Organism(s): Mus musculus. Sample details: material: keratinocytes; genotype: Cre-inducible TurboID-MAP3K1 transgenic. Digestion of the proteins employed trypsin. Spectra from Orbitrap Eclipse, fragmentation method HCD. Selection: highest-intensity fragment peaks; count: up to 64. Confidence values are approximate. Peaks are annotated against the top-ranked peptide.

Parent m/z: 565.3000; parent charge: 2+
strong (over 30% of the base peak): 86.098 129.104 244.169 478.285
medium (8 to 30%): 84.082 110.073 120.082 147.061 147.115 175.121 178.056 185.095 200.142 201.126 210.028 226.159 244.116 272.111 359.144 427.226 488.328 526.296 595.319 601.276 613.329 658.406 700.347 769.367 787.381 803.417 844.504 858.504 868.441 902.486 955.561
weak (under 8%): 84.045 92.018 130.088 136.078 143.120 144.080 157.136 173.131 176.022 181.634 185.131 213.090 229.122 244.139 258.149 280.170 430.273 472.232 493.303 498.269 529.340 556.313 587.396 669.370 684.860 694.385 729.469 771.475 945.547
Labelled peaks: 84.045 imm(E-H2O), 84.082 imm(K-NH3), 86.098 imm(L/I), 129.104 y1-H2O, 130.088 y1-NH3, 147.061 a1, 147.115 y1, 173.131 internal SL-CO, 185.095 internal PS, 201.126 internal SL, 226.159 y2-H2O, 229.122 internal EV, 244.116 a2, 244.169 y2, 272.111 b2, 359.144 b3, 427.226 internal PSLE, 430.273 y4, 472.232 b4, 478.285 y9²⁺, 526.296 internal PSLEV, 529.340 y5, 601.276 b5, 613.329 internal PSLEVS, 700.347 b6, 769.367 b7-H2O, 771.475 y7, 787.381 b7, 858.504 y8, 868.441 b8-H2O, 955.561 y9
Peptide: [+43.0058]-MPSLEVSVPK (confidence 85%)
Formula: C49H84N12O16S; Calculated monoisotopic mass: 1128.5849 Da; Intensity explained: 67%; Cleavages seen: 9 of 9; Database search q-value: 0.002; Order not fixed by the main ion series: none